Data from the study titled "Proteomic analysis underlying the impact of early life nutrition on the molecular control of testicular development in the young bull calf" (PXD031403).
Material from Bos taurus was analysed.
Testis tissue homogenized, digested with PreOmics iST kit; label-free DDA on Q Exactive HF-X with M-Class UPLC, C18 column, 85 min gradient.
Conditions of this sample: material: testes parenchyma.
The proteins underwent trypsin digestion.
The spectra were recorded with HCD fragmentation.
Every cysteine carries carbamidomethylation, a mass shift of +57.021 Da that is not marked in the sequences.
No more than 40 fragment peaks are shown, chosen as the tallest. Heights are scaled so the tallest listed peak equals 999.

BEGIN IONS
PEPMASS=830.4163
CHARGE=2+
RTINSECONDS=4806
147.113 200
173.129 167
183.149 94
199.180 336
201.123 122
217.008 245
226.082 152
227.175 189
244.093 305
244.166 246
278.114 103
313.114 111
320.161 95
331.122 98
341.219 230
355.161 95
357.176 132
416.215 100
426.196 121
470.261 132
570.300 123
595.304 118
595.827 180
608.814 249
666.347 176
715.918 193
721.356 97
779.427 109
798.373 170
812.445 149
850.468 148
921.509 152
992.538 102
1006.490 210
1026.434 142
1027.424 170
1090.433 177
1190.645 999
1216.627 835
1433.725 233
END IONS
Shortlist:
1. SLDGAPIDAVDQSLMK | 90%
Calculated mass: 1658.8185 Da; Explained intensity: 34%; Bonds covered: 5 of 15; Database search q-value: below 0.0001; Species: Bos taurus
Peak assignments: y1 147.113 | y6 721.356 | y9 1006.490 | y11 1216.627 | y11++ 608.814 | b2 201.123 | b4-H2O 355.161 | b5-H2O 426.196 | a2 173.129 | int. DGA 244.093 | int. DQS-H2O 313.114 | int. DQS 331.122 | int. LDGA 357.176